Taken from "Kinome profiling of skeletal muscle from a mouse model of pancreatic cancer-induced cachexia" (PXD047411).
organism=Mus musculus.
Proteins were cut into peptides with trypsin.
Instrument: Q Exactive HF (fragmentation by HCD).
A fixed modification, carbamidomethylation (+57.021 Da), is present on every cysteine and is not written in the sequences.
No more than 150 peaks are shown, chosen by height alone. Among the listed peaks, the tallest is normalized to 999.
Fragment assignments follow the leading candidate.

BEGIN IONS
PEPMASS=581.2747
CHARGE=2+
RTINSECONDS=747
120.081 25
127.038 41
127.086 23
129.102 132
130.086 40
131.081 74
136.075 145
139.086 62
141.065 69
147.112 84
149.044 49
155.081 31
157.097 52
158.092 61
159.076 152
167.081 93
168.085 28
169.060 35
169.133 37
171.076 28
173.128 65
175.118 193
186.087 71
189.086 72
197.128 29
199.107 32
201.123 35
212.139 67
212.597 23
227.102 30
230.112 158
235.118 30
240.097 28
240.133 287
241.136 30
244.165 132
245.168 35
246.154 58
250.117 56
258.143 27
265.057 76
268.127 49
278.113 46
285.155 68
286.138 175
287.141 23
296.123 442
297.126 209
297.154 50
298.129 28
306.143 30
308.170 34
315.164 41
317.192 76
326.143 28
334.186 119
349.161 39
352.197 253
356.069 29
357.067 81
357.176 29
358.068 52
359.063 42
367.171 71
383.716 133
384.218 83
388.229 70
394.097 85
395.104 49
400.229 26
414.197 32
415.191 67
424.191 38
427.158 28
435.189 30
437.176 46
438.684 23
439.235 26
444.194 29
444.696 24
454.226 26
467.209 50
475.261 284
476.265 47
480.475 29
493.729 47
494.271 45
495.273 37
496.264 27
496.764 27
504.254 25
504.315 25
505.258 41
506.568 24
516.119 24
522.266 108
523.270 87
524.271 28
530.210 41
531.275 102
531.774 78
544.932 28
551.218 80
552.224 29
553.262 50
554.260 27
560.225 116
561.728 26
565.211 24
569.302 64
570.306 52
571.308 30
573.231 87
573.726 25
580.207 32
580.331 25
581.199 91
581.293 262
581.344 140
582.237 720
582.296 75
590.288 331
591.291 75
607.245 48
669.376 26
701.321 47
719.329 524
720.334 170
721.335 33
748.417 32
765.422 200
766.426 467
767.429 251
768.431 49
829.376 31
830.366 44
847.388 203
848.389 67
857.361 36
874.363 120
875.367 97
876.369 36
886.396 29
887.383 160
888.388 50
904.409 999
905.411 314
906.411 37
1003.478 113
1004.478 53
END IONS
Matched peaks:
175.118: y1 +R
246.154: y2 +A
317.192: y3 +A
388.229: y4 +A
475.261: y5 +S
590.288: y6 +D
719.329: y7 +E
847.388: y8 +Q
904.409: y9 +G
1003.478: y10 +V
159.076: b2 +GT
258.143: b3 +V
315.164: b4 +G
158.092: y1-NH3
701.321: y7-H2O
829.376: y8-H2O
830.366: y8-NH3
415.191: y8-H2O(2+)
886.396: y9-H2O
887.383: y9-NH3
444.194: y9-NH3(2+)
493.729: y10-NH3(2+)
141.065: b2-H2O
240.133: b3-H2O
297.154: b4-H2O
131.081: a2
129.102: int(VG-CO)
157.097: int(VG)
173.128: int(TV-CO)
186.087: int(GQ)
201.123: int(TV)
230.112: int(SAA)
285.155: int(VGQ)
414.197: int(VGQE)
241.136: b3-H2O 13C
444.696: y9-NH3(2+) 13C
476.265: y5 13C
591.291: y6 13C
720.334: y7 13C
721.335: y7 13C2
848.389: y8 13C
888.388: y9-NH3 13C
905.411: y9 13C
906.411: y9 13C2
1004.478: y10 13C
Best match: GTVGQEDSAAAR
Chance of being right: 99%
Close rivals: nothing close
Modifications: none
Molecular formula: C45H76N16O20
Precursor error: -6.3 ppm
Protein match: dCTP pyrophosphatase 1 (Dctpp1, Q9QY93)
Location: 10-21
Taxon: Mus musculus